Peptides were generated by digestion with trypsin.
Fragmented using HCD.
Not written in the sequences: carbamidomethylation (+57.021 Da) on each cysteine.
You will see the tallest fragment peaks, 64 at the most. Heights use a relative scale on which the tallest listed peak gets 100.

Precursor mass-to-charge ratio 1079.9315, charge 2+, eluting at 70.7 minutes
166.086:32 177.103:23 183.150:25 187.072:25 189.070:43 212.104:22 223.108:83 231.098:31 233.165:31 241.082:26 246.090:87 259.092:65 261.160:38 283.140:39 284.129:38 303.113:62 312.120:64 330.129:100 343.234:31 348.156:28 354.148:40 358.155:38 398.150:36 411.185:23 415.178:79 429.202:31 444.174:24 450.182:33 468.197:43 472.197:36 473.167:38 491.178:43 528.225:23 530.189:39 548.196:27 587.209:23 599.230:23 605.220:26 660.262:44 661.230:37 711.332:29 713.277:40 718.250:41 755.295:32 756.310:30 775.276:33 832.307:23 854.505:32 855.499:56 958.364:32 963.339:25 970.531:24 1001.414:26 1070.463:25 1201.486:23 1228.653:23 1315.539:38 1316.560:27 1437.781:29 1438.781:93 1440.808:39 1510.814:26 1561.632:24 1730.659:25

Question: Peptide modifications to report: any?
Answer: No, nothing to report.

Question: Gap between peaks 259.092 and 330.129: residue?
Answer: With a residue mass of 71.037, alanine (A) matches the gap of 71.037.

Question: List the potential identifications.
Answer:
1. EEAVGGPAGGMGGMGGMGGMGGMGF: 0.99

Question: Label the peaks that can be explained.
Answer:
| m/z | ion |
|---|---|
| 166.086 | y1 |
| 212.104 | GGP internal |
| 223.108 | y2 |
| 231.098 | a2 |
| 241.082 | b2-H2O |
| 246.090 | GGM internal |
| 259.092 | b2 |
| 283.140 | GGPA internal |
| 303.113 | GGMG internal |
| 312.120 | b3-H2O |
| 330.129 | b3 |
| 354.148 | y3 |
| 411.185 | b4-H2O |
| 429.202 | b4 |
| 468.197 | y5 |
| 599.230 | y6 |
| 711.332 | b8 |
| 713.277 | y8 |
| 958.364 | y11 |
| 1070.463 | b13 |
| 1201.486 | b14 |
| 1315.539 | b16 |
| 1730.659 | y21 |